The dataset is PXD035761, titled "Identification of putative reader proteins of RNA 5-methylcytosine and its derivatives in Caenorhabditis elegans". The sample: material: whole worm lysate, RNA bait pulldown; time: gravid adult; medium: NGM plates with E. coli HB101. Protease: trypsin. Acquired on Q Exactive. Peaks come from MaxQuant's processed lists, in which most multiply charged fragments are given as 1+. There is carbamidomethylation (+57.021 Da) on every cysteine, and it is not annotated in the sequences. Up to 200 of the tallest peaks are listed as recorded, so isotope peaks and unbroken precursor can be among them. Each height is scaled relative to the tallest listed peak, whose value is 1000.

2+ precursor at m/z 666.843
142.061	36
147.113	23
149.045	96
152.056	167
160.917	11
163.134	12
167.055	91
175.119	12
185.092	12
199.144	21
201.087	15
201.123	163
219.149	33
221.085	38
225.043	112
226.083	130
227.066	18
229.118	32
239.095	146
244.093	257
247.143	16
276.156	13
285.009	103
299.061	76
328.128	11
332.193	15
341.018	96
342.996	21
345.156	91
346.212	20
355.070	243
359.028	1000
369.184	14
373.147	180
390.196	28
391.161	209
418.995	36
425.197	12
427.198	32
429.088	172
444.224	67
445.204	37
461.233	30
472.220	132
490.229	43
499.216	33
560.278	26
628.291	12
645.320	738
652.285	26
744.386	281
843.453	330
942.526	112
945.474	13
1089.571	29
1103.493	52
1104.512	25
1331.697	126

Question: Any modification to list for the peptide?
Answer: No, none to report.

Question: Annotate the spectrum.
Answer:
147.11	y1
276.16	y2
390.20	y3
461.23	y4
645.32	y6
744.39	y7
843.45	y8
942.53	y9
244.09	b2
391.16	b3
490.23	b4
628.29	y6-NH3
226.08	b2-H2O
227.07	b2-NH3
373.15	b3-H2O
472.22	b4-H2O
185.09	int(PS)
199.14	int(VV)
219.15	int(FV-CO)
247.14	int(FV)
346.21	int(FVV)
499.22	int(PSANE)

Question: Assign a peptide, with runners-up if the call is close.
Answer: ENFVVVPSANEK [99%]